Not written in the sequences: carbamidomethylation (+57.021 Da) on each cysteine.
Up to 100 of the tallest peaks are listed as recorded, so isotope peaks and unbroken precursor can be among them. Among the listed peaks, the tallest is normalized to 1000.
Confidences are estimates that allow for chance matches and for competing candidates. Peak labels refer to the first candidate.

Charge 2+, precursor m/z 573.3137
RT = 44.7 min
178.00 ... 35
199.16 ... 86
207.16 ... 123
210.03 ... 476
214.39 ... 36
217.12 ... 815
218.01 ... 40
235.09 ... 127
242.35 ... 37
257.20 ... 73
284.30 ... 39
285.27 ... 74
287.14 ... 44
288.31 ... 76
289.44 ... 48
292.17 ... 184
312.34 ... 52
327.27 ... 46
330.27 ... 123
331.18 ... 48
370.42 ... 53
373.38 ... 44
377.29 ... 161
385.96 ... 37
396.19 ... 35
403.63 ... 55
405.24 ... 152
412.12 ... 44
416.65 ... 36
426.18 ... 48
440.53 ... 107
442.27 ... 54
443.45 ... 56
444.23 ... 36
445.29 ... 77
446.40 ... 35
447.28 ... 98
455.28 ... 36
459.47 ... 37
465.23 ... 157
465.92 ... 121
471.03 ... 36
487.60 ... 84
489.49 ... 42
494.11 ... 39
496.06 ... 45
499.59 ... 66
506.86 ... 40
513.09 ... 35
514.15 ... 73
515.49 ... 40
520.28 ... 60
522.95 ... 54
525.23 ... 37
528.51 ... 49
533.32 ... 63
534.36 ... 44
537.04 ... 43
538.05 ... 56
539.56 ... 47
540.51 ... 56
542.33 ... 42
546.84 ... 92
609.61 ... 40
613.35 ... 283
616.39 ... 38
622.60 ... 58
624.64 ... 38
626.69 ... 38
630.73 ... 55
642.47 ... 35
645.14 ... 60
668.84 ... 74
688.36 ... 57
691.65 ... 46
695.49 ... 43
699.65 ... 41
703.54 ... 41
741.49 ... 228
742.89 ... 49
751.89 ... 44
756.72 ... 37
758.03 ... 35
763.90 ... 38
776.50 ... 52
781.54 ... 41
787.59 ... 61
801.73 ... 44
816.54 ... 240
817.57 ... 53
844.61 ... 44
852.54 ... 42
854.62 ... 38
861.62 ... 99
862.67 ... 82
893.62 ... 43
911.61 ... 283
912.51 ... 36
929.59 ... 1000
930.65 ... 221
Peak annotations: 217.12 -> y2 +PT, 330.27 -> y3 +L, 613.35 -> y6 +PGE, 741.49 -> y7 +K, 854.62 -> y8 +L, 911.61 -> y9 +G, 235.09 -> b2 +YA, 292.17 -> b3 +G, 405.24 -> b4 +L, 533.32 -> b5 +K, 816.54 -> b8 +PGE, 929.59 -> b9 +L, 199.16 -> y2-H2O, 447.28 -> y9-H2O^2+, 207.16 -> a2, 377.29 -> a4, 817.57 -> b8 isotope, 930.65 -> b9 isotope
ID: YAGLKPGELPT (firm, 99%)
Formula: C53H84N12O16
Mass error: +0.0 ppm
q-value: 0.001
Peptide ends: one end was not made by the enzyme

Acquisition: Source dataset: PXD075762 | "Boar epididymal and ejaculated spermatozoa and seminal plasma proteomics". The sample material stems from Sus scrofa domesticus. Experimental condition: strain: Pietrain; material: epididymal spermatozoa; health: mature fertile; fraction: gel band 14; extract: SDS extraction, SDS-PAGE in-gel tryptic digest. enzyme=trypsin. Precursors were fragmented using CID; instrument: LTQ Orbitrap Velos. MS2 resolution: low (0.5 m/z tolerance).